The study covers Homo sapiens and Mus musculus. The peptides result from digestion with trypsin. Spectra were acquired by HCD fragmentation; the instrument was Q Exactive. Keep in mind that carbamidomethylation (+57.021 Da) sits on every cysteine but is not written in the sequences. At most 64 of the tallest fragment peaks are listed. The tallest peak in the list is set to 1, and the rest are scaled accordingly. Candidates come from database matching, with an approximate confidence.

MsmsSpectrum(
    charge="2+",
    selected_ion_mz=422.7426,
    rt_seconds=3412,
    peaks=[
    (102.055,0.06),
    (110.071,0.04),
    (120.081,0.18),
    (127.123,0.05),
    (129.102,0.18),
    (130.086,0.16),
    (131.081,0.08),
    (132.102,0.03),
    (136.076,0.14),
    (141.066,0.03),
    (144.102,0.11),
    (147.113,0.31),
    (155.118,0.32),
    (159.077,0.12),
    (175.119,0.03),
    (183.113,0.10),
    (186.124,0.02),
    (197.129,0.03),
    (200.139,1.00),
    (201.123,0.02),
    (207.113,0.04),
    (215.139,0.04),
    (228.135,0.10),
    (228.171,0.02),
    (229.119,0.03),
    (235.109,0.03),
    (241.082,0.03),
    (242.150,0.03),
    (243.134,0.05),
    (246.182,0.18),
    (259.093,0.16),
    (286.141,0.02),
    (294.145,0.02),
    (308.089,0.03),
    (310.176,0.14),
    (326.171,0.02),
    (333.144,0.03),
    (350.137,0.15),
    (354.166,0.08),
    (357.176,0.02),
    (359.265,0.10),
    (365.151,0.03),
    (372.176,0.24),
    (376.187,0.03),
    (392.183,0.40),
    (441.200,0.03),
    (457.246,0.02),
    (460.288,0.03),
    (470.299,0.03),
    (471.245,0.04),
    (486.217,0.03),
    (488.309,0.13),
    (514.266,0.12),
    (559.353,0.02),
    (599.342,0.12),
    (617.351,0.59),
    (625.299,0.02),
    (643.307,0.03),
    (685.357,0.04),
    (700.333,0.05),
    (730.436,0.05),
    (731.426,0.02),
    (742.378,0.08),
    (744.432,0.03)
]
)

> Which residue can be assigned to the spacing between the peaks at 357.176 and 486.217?
Gap of 129.041 observed, consistent with residue mass 129.043 for glutamate (E).

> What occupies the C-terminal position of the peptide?
K, that is, lysine.

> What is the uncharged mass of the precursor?
That works out to 843.471 Da: (m/z − 1.00728) × 2.

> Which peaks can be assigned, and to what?
y1 +K: 147.113
y3 +VI: 359.265
y4 +E: 488.309
y5 +E: 617.351
y6 +L: 730.436
b2 +NL: 228.135
b3 +E: 357.176
b4 +E: 486.217
y1-H2O: 129.102
y1-NH3: 130.086
y4-H2O: 470.299
y5-H2O: 599.342
a2: 200.139
int(EV-CO): 201.123
int(LE-CO): 215.139
int(EV): 229.119
int(EE-H2O): 241.082
int(LE): 243.134
int(EE): 259.093
int(LEE-H2O): 354.166
int(LEE): 372.176
int(LEEV): 471.245
imm. E: 102.055

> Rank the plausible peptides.
NLEEVIK [0.85] / NLEEIVK [0.10]

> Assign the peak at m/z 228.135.
For m/z 228.135, the assignment is b2: the first 2 residues (NL), charge 1+.

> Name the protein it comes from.
Retinaldehyde dehydrogenase 3 (Aldh1a3, Q9JHW9, Mus musculus), residues 424 to 430.